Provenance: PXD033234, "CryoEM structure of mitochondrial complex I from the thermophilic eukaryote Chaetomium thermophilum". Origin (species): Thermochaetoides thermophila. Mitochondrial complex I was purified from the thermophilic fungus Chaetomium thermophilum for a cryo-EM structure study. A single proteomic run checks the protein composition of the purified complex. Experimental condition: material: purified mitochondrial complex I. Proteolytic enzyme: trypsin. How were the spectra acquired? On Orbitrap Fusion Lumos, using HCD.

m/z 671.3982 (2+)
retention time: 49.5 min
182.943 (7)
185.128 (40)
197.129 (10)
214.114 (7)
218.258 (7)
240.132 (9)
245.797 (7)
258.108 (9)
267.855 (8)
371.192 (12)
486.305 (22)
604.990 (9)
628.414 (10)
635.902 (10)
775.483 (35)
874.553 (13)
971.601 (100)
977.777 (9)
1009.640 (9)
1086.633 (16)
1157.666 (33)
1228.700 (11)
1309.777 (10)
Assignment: IAADPVFQLVLR, probability 0.99
Modifications: none; Matched intensity: 77%; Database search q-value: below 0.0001; From protein: Citrate synthase (CTHT_0010810, G0S0Q0); Species: Chaetomium thermophilum
Interpreted peaks: 971.601 = y(8), 185.128 = b(2), 775.483 = y(6), 1157.666 = y(10), 486.305 = y(8)^2, 1086.633 = y(9), 874.553 = y(7), 371.192 = b(4), 1228.700 = y(11), 628.414 = y(5), 197.129 = int. PV, 258.108 = int. AAD